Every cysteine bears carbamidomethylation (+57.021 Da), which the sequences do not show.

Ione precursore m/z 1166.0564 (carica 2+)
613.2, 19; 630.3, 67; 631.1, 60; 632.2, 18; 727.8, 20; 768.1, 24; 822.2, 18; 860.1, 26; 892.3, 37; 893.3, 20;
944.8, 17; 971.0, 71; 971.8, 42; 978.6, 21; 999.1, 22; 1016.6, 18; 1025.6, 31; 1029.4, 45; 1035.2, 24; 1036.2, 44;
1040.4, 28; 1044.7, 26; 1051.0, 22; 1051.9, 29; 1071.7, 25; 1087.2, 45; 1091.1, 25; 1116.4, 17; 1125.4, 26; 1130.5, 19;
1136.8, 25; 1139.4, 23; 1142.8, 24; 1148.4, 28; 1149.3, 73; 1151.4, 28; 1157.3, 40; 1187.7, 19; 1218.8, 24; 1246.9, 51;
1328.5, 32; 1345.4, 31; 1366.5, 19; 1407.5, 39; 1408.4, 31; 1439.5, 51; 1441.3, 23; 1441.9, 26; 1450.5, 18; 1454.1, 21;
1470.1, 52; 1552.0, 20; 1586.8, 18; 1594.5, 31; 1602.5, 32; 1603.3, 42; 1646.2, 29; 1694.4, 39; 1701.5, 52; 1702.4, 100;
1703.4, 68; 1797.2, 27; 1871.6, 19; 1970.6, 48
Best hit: NEFFVTGESYAGHYVPAVTSR
Reliability: 99%
Not ruled out: none found
PTMs: none
Calculated mass: 2330.0968 Da
Mass error: +0.6 ppm
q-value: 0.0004
From protein: Carboxypeptidase (KP509_28G050100, A0A8T2RDB9)
Residues: 232-252
Protein's organism: Ceratopteris richardii
Observed mass: 2330.098 Da
Residues the ladder does not order: N1-E2, F4-E8, S9-G12, P16-R21
What each peak is: 613.2 y6-NH3, 630.3 y6, 892.3 y8, 893.3 y8 isotope, 971.0 y18 2+, 1029.4 y9, 1044.7 y19 2+, 1139.4 y11-H2O, 1407.5 y13, 1408.4 y13 isotope, 1439.5 b13, 1602.5 b14, 1701.5 b15

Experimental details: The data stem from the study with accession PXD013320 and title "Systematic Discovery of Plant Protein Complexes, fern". The analysed material came from Ceratopteris richardii. Sample conditions: run type: fraction series; material: frond extract; extract: native extract, size exclusion chromatography. Digestion of the proteins employed trypsin. The mass spectrometer used for acquisition was Orbitrap Fusion. Expect fragment mass errors of up to 0.5 m/z.